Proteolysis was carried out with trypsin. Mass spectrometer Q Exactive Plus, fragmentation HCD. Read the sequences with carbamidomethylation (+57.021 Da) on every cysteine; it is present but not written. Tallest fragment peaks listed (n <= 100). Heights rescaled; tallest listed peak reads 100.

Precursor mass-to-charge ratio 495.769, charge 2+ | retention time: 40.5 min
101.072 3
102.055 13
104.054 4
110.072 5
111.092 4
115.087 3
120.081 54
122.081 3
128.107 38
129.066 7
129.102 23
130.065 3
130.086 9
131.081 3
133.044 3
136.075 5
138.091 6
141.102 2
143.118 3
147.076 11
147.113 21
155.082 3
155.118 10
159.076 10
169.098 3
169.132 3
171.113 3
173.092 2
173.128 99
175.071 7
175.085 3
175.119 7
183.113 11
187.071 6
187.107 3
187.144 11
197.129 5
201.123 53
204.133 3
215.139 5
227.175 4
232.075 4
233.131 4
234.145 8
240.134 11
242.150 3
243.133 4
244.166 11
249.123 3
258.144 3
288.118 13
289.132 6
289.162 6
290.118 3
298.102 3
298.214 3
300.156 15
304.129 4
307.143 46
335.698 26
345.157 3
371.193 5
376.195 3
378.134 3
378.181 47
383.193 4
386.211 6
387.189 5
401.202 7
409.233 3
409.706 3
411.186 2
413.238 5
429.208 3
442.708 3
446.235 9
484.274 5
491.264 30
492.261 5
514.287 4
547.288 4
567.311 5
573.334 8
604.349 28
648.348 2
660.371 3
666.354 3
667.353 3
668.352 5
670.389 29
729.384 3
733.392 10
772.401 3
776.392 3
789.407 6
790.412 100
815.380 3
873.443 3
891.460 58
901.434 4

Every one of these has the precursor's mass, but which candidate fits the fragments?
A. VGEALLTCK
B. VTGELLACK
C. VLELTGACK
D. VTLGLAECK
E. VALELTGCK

It is B, VTGELLACK.

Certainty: 0.99
Marked peaks:
imm(E): 102.055
y1-H2O: 129.102
y1-NH3: 130.086
int TG-CO: 131.081
imm(C(cam)): 133.044
y1: 147.113
int TG: 159.076
a2: 173.128
b2-H2O: 183.113
int GE: 187.071
b2: 201.123
int EL-CO: 215.139
int LL: 227.175
int AC: 232.075
b3-H2O: 240.134
int EL: 243.133
b3: 258.144
int TGE: 288.118
y2-H2O: 289.132
y2-NH3: 290.118
int LLA: 298.214
int GEL: 300.156
y2: 307.143
int LAC: 345.157
y3: 378.181
b4: 387.189
int TGEL: 401.202
int GELL: 413.238
y8++: 446.235
y4: 491.264
y5: 604.349
y6: 733.392
y7-H2O: 772.401
y7: 790.412
y8-H2O: 873.443
y8: 891.460